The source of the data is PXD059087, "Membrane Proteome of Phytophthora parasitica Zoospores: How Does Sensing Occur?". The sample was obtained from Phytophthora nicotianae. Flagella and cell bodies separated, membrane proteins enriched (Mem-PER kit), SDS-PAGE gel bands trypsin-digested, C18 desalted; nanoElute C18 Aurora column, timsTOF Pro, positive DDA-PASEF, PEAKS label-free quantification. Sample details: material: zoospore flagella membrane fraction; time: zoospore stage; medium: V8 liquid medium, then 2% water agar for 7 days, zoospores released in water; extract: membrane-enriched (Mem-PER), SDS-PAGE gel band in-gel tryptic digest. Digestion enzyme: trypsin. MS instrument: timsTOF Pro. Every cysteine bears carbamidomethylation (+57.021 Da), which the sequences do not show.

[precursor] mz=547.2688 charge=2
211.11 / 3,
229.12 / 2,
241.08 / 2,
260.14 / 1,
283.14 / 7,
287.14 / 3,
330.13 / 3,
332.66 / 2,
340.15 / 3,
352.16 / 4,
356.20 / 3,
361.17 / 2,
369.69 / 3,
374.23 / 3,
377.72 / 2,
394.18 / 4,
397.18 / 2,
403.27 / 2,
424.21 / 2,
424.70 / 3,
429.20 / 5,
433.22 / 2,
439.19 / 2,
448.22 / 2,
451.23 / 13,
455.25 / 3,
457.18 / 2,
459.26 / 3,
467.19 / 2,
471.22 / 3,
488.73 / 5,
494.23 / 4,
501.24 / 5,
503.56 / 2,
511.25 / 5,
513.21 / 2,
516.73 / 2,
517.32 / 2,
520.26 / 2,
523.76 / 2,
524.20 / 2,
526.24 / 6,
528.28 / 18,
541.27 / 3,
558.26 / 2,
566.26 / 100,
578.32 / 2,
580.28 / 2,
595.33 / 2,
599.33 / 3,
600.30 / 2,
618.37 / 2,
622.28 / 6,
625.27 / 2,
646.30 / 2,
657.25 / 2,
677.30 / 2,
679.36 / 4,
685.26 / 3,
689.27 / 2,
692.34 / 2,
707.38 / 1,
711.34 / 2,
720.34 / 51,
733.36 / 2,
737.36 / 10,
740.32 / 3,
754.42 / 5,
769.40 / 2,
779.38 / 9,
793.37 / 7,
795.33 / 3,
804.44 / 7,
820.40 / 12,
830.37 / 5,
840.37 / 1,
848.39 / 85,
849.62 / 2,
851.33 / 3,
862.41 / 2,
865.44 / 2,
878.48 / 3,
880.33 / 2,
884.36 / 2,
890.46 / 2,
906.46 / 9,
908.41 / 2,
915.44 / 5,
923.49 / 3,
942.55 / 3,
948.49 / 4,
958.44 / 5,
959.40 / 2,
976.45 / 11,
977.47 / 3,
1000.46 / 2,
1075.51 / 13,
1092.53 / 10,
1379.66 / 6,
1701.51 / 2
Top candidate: HVDVDPGQQV (prob. 99%)
PTMs: none
Molecular formula: C46H72N14O17
Calculated mass: 1092.5200 Da
Precursor error: +2.8 ppm
Backbone bonds with an ion: 6 of 9
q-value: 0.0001
Measured neutral mass: 1092.523 Da
Residues whose order the peaks leave open: H1-D3, P6-G7
Peak identities: 566.26 = b5, 848.39 = b8, 720.34 = b7, 528.28 = y5, 451.23 = b4, 820.40 = a8, 976.45 = b9, 283.14 = int(PGQ), 429.20 = int(VDVD), 488.73 = b9++, 830.37 = b8-H2O, 958.44 = b9-H2O, 511.25 = y5-NH3, 352.16 = b3, 356.20 = y3-H2O, 424.70 = b8++, 229.12 = y2-NH3, 692.34 = a7, 433.22 = b4-H2O, 840.37 = y8-NH3